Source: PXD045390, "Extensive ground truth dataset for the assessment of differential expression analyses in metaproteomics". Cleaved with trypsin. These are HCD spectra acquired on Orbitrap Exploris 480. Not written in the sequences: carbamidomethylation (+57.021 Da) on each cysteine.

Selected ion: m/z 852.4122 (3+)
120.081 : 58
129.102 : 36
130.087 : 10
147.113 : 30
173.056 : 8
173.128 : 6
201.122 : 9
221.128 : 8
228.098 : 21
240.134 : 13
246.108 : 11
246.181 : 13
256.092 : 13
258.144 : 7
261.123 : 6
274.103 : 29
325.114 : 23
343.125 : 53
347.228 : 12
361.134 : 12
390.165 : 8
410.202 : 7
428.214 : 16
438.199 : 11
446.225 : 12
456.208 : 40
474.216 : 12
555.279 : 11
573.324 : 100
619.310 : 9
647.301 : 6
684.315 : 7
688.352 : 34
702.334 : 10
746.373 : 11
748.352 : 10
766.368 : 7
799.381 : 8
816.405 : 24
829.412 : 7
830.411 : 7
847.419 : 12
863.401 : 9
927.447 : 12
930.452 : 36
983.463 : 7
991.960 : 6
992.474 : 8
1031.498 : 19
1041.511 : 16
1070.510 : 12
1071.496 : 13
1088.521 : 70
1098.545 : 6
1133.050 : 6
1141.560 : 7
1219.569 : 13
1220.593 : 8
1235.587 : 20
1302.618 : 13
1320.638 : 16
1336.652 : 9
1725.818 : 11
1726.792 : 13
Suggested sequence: DGTSIVEKPYETFGTNQDPETVK
Estimated confidence: high
Modified residues: none
Elemental formula: C111H171N27O42
Precursor error: +2.8 ppm
Share of listed intensity explained: 80%
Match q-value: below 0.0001
Precursor neutral mass: 2554.215 Da
Order not shown by the fragments: V6-E7, P9-T12, P19-E20
Peaks accounted for:
- 120.081: Imm-F
- 129.102: y(1)-H2O
- 130.087: y(1)-NH3
- 147.113: y(1)
- 173.056: b(2)
- 173.128: int(SI-CO)
- 201.122: int(SI)
- 240.134: int(EK-H2O)
- 246.108: a(3)
- 246.181: y(2)
- 256.092: b(3)-H2O
- 258.144: int(EK)
- 261.123: int(PY)
- 274.103: b(3)
- 343.125: b(4)-H2O
- 347.228: y(3)
- 361.134: b(4)
- 390.165: int(PYE)
- 446.225: a(5)
- 456.208: b(5)-H2O
- 474.216: b(5)
- 555.279: b(6)-H2O
- 573.324: y(5)
- 684.315: b(7)-H2O
- 688.352: y(6)
- 702.334: b(7)
- 799.381: y(7)-NH3
- 816.405: y(7)
- 863.401: y(15)++
- 927.447: y(16)++
- 930.452: y(8)
- 983.463: y(17)-NH3++
- 991.960: b(18)++
- 1031.498: y(9)
- 1041.511: y(18)++
- 1070.510: y(10)-H2O
- 1071.496: y(10)-NH3
- 1088.521: y(10)
- 1133.050: y(20)-NH3++
- 1141.560: y(20)++
- 1220.593: y(22)++
- 1235.587: y(11)
- 1302.618: b(12)-H2O
- 1320.638: b(12)